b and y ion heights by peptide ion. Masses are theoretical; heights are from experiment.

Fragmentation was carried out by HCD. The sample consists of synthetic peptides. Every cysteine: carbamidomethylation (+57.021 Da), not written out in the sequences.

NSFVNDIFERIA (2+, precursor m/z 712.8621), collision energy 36
202.082=35 <b2>
203.139=2 <y2>
349.151=66 <b3>
359.240=25 <y3>
448.219=2 <b4>
488.283=16 <y4>
635.351=52 <y5>
748.435=63 <y6>
863.462=30 <y7>
977.505=100 <y8>
1076.573=64 <y9>
1223.642=23 <y10>
1310.674=2 <y11>

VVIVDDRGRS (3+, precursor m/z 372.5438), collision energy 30
199.144=9 <b2>
238.140=16 <y4^2+>
295.654=46 <y5^2+>
319.172=2 <y3>
353.167=5 <y6^2+>
402.702=20 <y7^2+>
459.244=100 <y8^2+>
508.778=43 <y9^2+>

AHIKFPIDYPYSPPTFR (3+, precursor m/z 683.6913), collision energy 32
175.119=9 <y1>
209.103=67 <b2>
260.648=4 <y4^2+>
309.174=22 <y5^2+>
322.187=32 <y2>
347.705=9 <b6^2+>
352.690=2 <y6^2+>
404.247=7 <b7^2+>
423.235=3 <y3>
450.282=6 <b4>
461.761=15 <b8^2+>
482.748=26 <y8^2+>
520.288=30 <y4>
543.293=11 <b9^2+>
564.280=4 <y9^2+>
591.819=8 <b10^2+>
597.351=19 <b5>
617.341=100 <y5>
673.351=2 <b11^2+>
694.404=5 <b6>
704.373=97 <y6>
726.862=1 <y12^2+>
765.393=4 <b13^2+>
800.396=1 <y13^2+>
807.488=6 <b7>
867.436=63 <y7>
922.515=11 <b8>
964.489=90 <y8>
1085.578=19 <b9>
1127.552=10 <y9>
1242.579=8 <y10>
1452.716=3 <y12>

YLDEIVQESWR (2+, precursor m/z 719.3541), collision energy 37
175.119=36 <y1>
277.155=39 <b2>
361.198=12 <y2>
392.182=43 <b3>
448.230=42 <y3>
521.224=15 <b4>
577.273=24 <y4>
634.308=1 <b5>
705.331=51 <y5>
804.400=100 <y6>
917.484=43 <y7>
1046.526=34 <y8>
1161.553=85 <y9>
1274.638=9 <y10>

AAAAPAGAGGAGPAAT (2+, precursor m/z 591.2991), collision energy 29
120.066=17 <y1>
143.081=18 <b2>
191.103=20 <y2>
214.119=100 <b3>
285.156=51 <b4>
359.193=12 <y4>
382.208=5 <b5>
416.214=8 <y5>
453.246=6 <b6>
487.251=3 <y6>
510.267=12 <b7>
544.273=2 <y7>
581.304=12 <b8>
601.294=8 <y8>
638.326=3 <b9>
672.331=1 <y9>
695.347=6 <b10>
729.353=3 <y10>
766.384=8 <b11>
823.406=47 <b12>
897.442=25 <y12>
920.458=3 <b13>
968.480=2 <y13>
991.496=13 <b14>
1062.533=2 <b15>